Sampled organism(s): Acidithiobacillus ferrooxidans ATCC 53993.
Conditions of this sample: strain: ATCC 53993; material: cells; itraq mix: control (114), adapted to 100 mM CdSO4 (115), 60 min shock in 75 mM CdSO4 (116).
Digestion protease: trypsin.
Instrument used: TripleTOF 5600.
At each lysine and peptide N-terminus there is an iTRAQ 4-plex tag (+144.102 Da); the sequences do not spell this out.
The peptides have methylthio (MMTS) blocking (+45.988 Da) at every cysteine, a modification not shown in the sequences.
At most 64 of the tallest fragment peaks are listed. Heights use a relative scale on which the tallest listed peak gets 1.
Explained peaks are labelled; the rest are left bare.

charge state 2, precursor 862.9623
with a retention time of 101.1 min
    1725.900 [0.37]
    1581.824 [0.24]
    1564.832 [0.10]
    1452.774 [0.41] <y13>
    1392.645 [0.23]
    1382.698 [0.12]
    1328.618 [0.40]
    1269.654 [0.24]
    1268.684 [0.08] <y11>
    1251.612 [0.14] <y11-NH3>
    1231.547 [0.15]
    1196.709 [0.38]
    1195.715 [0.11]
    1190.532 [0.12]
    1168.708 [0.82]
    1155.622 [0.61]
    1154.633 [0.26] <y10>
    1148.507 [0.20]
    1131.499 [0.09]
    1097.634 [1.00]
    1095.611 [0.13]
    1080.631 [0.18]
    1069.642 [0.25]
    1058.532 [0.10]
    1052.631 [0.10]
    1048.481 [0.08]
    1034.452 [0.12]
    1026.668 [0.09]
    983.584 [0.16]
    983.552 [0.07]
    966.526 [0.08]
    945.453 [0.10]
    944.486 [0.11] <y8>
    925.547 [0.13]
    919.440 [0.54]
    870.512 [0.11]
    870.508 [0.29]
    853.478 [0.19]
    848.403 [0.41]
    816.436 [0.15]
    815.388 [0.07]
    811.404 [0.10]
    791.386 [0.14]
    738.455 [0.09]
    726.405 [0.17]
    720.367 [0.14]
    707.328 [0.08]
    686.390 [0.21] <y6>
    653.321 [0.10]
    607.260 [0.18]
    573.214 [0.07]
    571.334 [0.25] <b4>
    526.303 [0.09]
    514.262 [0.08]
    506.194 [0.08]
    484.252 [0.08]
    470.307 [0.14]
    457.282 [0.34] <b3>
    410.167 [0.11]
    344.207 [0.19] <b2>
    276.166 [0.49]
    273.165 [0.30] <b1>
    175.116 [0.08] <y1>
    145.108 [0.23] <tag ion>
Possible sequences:
* QALNPLEEAQALQR (prob. 99%)
Precursor mass error: -13.8 ppm | Matched intensity: 20% | Cleavages seen: 7 of 13